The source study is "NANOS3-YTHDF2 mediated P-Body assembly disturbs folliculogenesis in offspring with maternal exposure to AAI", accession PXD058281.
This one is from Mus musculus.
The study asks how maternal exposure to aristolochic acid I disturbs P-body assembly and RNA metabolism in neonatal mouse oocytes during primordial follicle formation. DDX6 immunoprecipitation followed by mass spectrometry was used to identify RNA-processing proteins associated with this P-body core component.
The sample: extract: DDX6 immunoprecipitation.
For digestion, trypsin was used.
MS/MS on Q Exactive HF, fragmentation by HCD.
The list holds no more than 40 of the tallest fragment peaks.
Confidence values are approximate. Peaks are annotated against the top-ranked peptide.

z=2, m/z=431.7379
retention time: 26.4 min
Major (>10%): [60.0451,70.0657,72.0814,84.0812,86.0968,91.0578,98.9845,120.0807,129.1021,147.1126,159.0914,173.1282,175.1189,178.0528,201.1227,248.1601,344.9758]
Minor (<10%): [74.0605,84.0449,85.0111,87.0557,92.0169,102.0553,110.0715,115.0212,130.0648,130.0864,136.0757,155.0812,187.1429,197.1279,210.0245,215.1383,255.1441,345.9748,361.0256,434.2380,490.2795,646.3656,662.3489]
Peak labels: 147.1126 = y1; 248.1601 = y2; 434.2380 = y3; 662.3489 = y5; 201.1227 = b2; 129.1021 = y1-18; 130.0864 = y1-17; 60.0451 = a1; 173.1282 = a2; 72.0814 = imm. V; 74.0605 = imm. T; 84.0449 = imm. E-18; 84.0812 = imm. K-17; 86.0968 = imm. L/I; 102.0553 = imm. E; 159.0914 = imm. W
Best hit: SLEVWTK (0.95)
Monoisotopic mass: 861.4596 Da
Precursor mass error: +1.9 ppm
Bonds covered: 4 of 6
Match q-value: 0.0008
Observed mass: 861.461 Da
Order taken from the database: S1-L2, E3-V4